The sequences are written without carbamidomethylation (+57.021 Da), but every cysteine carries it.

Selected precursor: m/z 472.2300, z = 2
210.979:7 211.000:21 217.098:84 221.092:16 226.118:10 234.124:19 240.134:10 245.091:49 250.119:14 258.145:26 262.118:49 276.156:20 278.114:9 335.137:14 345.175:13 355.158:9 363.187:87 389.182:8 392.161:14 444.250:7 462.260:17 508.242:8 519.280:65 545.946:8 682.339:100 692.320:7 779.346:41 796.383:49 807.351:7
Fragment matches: 276.156 y2 +EK, 363.187 y3 +S, 462.260 y4 +V, 519.280 y5 +G, 682.339 y6 +Y, 796.383 y7 +N, 262.118 b2 +FN, 258.145 y2-H2O, 345.175 y3-H2O, 444.250 y4-H2O, 245.091 b2-NH3, 234.124 a2, 221.092 int. YG, 250.119 int. NY-CO, 278.114 int. NY, 335.137 int. NYG
Best match: FNYGVSEK
Probability correct: 99%
Intensity explained: 70% | Bond coverage: 6 of 7 | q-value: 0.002 | Residues whose order the peaks leave open: E7-K8

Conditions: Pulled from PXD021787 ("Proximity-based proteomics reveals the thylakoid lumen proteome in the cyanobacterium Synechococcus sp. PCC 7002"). Organisms in this study: Synechococcus sp. and Picosynechococcus sp. PCC 7002. Recorded for this sample: strain: PCC 7002; material: cells; medium: A+ medium, 37 °C, continuous light; treatment: biotin-phenol 2.5 mM 30 min then H2O2 10 mM 1 min (APEX2 labelling); extract: streptavidin enrichment of biotinylated proteins, on-bead trypsin digest. The peptides come from proteins digested with trypsin. The experiment used Q Exactive HF-X as its mass spectrometer. Charge deconvolution was applied to those fragments whose charge was readable.